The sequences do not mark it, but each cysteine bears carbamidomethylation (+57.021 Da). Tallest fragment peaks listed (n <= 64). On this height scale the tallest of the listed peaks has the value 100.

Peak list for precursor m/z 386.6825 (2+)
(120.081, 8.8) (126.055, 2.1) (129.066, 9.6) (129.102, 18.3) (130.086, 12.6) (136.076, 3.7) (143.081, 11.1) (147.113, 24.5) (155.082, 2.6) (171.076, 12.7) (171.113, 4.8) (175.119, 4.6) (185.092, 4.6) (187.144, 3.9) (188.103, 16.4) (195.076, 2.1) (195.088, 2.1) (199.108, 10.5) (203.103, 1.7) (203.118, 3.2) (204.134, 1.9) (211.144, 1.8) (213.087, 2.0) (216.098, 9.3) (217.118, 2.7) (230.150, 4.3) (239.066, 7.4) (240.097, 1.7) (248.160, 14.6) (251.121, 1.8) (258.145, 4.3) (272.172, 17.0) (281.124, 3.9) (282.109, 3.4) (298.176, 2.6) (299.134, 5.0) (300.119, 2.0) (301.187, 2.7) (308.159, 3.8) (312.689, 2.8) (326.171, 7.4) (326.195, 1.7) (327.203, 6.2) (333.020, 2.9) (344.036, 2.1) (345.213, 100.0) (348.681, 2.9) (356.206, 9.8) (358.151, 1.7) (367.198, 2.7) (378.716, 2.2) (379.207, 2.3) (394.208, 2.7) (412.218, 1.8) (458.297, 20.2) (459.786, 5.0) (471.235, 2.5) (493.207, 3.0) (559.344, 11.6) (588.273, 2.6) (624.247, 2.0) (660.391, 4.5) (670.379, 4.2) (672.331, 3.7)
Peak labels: [(272.172, "y2"), (299.134, "b4"), (175.119, "y1"), (185.092, "b2"), (281.124, "b4-H2O"), (588.273, "y6")]
Proposed peptide: (+42.01)-AAGGSDPR
Confidence: 90%
Molecular formula: C30H49N11O13
Calculated monoisotopic mass: 771.3511 Da
Share of listed intensity explained: 8%
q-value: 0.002
Taxon: Homo sapiens
Observed mass: 771.350 Da

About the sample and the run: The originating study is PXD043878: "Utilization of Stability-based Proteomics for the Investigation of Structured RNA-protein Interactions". This one is from Homo sapiens. The sample: strain: LNCaP; material: nuclear lysate. Protein cleavage by trypsin. Instrument used: Orbitrap Exploris 480. Fragmentation used: HCD.